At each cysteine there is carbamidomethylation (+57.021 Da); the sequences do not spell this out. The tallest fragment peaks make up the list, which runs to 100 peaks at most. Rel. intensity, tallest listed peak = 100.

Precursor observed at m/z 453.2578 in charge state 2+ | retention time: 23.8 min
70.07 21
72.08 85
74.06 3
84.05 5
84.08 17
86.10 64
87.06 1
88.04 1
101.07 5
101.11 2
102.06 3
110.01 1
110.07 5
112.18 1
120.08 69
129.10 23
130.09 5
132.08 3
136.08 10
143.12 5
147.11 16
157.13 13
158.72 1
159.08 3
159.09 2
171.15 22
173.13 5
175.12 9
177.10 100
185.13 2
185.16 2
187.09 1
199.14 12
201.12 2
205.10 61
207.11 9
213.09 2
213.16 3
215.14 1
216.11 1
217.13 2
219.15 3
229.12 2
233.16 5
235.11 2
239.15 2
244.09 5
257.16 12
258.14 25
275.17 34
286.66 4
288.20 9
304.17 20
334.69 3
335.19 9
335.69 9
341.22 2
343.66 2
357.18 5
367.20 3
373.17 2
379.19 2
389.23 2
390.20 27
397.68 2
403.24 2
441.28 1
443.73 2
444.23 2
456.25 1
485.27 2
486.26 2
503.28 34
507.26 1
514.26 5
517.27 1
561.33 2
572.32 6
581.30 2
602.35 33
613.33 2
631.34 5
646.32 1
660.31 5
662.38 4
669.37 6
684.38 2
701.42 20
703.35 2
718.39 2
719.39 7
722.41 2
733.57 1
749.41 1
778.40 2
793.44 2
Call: GFVVIN[+0.9840]QK
Probability: 99%
Modified residues: deamidation on N6; Chemical formula: C42H68N10O12; Calculated mass: 904.5018 Da; Explained intensity: 76%; Precursor neutral mass: 904.501 Da; Residues the ladder does not order: G1-F2
Fragment matches:
72.08,imm V
84.05,imm Q-NH3
84.08,imm K-NH3
86.10,imm L/I
101.07,imm Q
101.11,imm K
120.08,imm F
129.10,y1-H2O
130.09,y1-NH3
147.11,y1
171.15,int. VV-CO
177.10,a2
185.16,int. VI-CO
187.09,b2-H2O
199.14,int. VV
201.12,int. IN[+0.9840]-CO
205.10,b2
213.16,int. VI
229.12,int. IN[+0.9840]
244.09,int. N[+0.9840]Q
257.16,y2-H2O
258.14,y2-NH3
275.17,y2
304.17,b3
357.18,int. IN[+0.9840]Q
373.17,y3-NH3
390.20,y3
403.24,b4
456.25,int. VIN[+0.9840]Q
485.27,y4-H2O
503.28,y4
602.35,y5
613.33,b6-H2O
631.34,b6
701.42,y6

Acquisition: Material from Homo sapiens was analysed. The sample: run type: fraction series; strain: MHCC97H; material: cells; health: hepatocellular carcinoma; method: Q Exactive, data-dependent LC-MS/MS; fraction: fraction 4. Precursor fragmentation: HCD.